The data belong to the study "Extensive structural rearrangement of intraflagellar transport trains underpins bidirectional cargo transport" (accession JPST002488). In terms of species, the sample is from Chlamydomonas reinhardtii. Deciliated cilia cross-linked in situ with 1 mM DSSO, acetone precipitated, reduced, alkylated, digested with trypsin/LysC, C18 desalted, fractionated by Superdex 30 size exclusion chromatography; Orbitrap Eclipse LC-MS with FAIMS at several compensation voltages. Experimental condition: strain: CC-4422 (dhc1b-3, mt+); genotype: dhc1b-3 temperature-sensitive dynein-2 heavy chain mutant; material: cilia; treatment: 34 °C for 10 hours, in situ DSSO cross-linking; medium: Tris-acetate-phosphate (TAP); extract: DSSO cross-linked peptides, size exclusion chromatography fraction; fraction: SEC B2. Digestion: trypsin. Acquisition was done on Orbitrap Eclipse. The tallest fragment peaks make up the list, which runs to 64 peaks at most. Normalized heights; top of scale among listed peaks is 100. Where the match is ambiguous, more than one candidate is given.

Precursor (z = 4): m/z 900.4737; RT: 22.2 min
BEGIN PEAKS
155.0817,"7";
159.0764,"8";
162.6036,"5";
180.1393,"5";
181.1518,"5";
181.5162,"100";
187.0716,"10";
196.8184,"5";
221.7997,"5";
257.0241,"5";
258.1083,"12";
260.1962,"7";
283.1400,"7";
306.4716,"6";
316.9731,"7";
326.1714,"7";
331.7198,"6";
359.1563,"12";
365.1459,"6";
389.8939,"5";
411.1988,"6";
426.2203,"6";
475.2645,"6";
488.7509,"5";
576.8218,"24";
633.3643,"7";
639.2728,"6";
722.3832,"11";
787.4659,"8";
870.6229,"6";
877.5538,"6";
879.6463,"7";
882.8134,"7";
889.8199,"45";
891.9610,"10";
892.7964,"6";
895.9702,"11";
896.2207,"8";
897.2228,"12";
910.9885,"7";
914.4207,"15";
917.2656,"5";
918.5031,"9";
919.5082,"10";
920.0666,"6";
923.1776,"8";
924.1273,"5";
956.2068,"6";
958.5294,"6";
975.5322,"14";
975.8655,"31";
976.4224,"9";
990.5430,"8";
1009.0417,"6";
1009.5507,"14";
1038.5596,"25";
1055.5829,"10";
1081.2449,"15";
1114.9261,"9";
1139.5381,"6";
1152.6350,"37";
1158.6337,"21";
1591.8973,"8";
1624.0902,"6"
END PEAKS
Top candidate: DAATQSTGTVPPRPAVTQTEPLDLPPEAKQDLVR [90%]
Calculated mass: 3597.8639 Da
Cleavages seen: 10 of 33
Precursor neutral mass: 3597.866 Da
Order not shown by the fragments: D1-A2, Q5-T7, G8-V10, P11-Q18, T19-D23, E27-R34
Ions assigned:
a2	159.08
b2	187.07
b3	258.11
int(PLD)	326.17
b4	359.16
y10²⁺	576.82
y11²⁺	633.36
y24³⁺	889.82
prec-H2O⁴⁺	895.97
prec-NH3⁴⁺	896.22
y16²⁺	910.99
b10-H2O	914.42
y8	958.53
y27³⁺	975.53
y27³⁺ iso1	975.87
y9-NH3	1038.56
y9	1055.58
y10	1152.64